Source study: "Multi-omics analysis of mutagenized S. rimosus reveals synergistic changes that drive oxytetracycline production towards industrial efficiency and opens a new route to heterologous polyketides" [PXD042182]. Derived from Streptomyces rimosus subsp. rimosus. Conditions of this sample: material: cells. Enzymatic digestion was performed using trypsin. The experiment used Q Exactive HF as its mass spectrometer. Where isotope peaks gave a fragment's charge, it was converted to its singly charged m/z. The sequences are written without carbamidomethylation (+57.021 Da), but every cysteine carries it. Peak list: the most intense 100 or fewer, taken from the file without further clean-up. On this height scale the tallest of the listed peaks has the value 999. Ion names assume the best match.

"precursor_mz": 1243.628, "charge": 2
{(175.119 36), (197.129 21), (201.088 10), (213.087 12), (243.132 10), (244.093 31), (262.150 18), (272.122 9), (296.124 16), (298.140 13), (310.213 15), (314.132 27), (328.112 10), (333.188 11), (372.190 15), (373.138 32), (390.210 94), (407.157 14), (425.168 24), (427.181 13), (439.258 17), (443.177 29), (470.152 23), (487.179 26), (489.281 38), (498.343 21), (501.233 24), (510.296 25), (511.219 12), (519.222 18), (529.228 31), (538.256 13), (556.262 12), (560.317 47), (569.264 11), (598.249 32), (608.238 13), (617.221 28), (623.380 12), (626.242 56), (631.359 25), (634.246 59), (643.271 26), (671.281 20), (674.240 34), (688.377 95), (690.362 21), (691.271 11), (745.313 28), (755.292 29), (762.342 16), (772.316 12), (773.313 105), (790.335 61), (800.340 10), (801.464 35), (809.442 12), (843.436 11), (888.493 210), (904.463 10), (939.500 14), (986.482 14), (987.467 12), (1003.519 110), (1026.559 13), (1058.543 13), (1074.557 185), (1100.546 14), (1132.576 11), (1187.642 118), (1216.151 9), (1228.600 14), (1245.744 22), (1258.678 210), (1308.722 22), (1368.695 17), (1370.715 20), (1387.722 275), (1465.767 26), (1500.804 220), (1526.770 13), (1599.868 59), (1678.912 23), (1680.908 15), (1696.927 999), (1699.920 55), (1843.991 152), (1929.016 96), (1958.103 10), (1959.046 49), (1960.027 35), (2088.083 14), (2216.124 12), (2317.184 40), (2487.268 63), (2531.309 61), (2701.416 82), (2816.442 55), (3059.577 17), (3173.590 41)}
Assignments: 175.12 = y1, 197.13 = int. PV, 201.09 = int. AE, 243.13 = int. IE, 244.09 = int. EN, 262.15 = y2, 272.12 = b3, 310.21 = int. PVI, 333.19 = y3, 373.14 = int. N[Deamidated]GAE, 390.21 = y4, 439.26 = int. PVIE, 489.28 = y5, 501.23 = a6, 510.30 = int. PVIEA, 511.22 = b6-H2O, 529.23 = b6, 560.32 = y6, 623.38 = int. PVIEAL, 626.24 = b7-NH3, 631.36 = y7, 643.27 = b7, 688.38 = y8, 762.34 = a8, 773.31 = b8-NH3, 790.34 = b8, 801.46 = y9, 888.49 = y10, 1003.52 = y11, 1074.56 = y12, 1187.64 = y13, 1228.60 = b12, 1258.68 = y14, 1387.72 = y15, 1500.80 = y16, 1599.87 = y17, 1678.91 = y18-H2O, 1696.93 = y18, 1843.99 = y19
Peptide matches: {"GVN[Deamidated]GAENFPVIEALADSLGAAVGASR": "90%"}
Intensity explained: 70%
Cleavages seen: 21 of 25
Protein match: Acryloyl-CoA reductase electron transfer subunit beta (acrA, A0ABY3ZAH2)
Taxon: Streptomyces rimosus
Neutral mass: 2485.241 Da
Order not fixed by the main ion series: G1-N3, G4-E6